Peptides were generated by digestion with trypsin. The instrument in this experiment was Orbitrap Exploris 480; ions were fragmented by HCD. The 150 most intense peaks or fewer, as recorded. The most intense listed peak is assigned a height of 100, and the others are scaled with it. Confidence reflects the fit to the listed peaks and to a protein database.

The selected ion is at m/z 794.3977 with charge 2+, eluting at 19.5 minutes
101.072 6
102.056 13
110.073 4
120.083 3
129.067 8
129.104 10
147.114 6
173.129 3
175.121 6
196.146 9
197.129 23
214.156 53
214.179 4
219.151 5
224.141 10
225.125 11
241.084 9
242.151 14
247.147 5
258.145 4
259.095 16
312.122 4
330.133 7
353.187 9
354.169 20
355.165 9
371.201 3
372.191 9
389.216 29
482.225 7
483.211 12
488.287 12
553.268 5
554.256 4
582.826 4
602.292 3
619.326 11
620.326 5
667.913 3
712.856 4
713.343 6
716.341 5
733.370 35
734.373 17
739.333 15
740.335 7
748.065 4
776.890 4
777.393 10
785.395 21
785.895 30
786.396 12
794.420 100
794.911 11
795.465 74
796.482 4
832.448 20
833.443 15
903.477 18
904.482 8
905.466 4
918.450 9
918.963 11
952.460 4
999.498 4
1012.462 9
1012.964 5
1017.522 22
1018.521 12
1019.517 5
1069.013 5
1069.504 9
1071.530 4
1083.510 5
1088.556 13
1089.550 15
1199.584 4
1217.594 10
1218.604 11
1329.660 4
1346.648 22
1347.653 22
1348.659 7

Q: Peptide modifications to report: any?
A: No reportable modification.

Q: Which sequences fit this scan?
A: QIEEANAVNMVNQK
Confidence: firm, 99%

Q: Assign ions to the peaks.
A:
147.114  y1
389.216  y3
488.287  y4
619.326  y5
733.370  y6
832.448  y7
903.477  y8
1017.522  y9
1088.556  y10
1217.594  y11
1346.648  y12
242.151  b2
1199.584  b11
129.104  y1-H2O
258.145  y2-NH3
372.191  y3-NH3
716.341  y6-NH3
1071.530  y10-NH3
224.141  b2-H2O
225.125  b2-NH3
353.187  b3-H2O
354.169  b3-NH3
482.225  b4-H2O
483.211  b4-NH3
553.268  b5-H2O
739.333  b7-NH3
101.072  a1
214.156  a2
785.395  prec-H2O++
241.084  internal-EE-H2O
259.095  internal-EE
312.122  internal-EEA-H2O
330.133  internal-EEA
102.056  immonium E
620.326  y5 isotope
734.373  y6 isotope
740.335  b7-NH3 isotope
785.895  prec-H2O++ isotope
786.396  prec-H2O++ 2nd isotope
904.482  y8 isotope
1018.521  y9 isotope
1019.517  y9 2nd isotope
1089.550  y10 isotope
1218.604  y11 isotope
1347.653  y12 isotope
1348.659  y12 2nd isotope

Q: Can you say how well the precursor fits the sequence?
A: The error is +5.4 ppm, given a calculated m/z of 794.3934.

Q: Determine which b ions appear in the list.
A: b2 and b11.

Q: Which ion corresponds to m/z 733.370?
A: Identity of m/z 733.370: y6 - the last 6 residues (NMVNQK), charge 1+.

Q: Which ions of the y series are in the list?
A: y1, y3, y4, y5, y6, y7, y8, y9, y10, y11 and y12.